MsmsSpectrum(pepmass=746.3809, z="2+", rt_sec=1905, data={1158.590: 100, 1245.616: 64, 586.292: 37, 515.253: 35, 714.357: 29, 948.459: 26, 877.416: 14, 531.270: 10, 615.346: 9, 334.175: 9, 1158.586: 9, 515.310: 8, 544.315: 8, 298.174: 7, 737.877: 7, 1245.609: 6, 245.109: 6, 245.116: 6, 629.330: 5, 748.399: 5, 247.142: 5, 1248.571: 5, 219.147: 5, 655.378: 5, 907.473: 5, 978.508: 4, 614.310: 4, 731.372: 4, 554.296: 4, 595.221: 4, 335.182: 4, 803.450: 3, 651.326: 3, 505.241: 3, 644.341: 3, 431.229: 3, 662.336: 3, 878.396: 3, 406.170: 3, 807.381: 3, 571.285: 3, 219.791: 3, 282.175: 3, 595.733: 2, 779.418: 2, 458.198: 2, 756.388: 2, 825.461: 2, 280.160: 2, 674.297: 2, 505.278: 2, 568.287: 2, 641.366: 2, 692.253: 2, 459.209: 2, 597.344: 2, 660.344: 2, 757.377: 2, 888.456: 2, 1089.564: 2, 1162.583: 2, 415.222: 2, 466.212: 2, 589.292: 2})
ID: FVSPIAYQAPQDR 0.99
Formula: C68H102N18O20
Mass error: -3.0 ppm
Protein: SCO1/SenC family protein (CCNA_03618, A0A0H3CC20)
Position in protein: 168-180
Order not shown by the fragments: F1-V2, P10-R13
Interpreted peaks: a2 at 219.15 | b2 at 247.14 | int SPI at 298.17 | b3 at 334.18 | b4 at 431.23 | y8-NH3²⁺ at 466.21 | y4 at 515.25 | y9²⁺ at 531.27 | b5 at 544.32 | y5-H2O at 568.29 | y10-NH3²⁺ at 571.29 | y5 at 586.29 | b6-H2O at 597.34 | y11-H2O²⁺ at 614.31 | b6 at 615.35 | int PIAYQA at 644.34 | y6 at 714.36 | p-NH3²⁺ at 737.88 | y7 at 877.42 | b8-H2O at 888.46 | y8 at 948.46 | y10 at 1158.59 | y11 at 1245.62

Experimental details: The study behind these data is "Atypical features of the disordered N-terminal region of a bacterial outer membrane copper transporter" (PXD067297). This sample is of Caulobacter vibrioides NA1000 origin. Conditions of this sample: strain: NA1000; medium: PYE. Proteins were proteolysed with trypsin. The mass spectrometer used for acquisition was timsTOF Pro.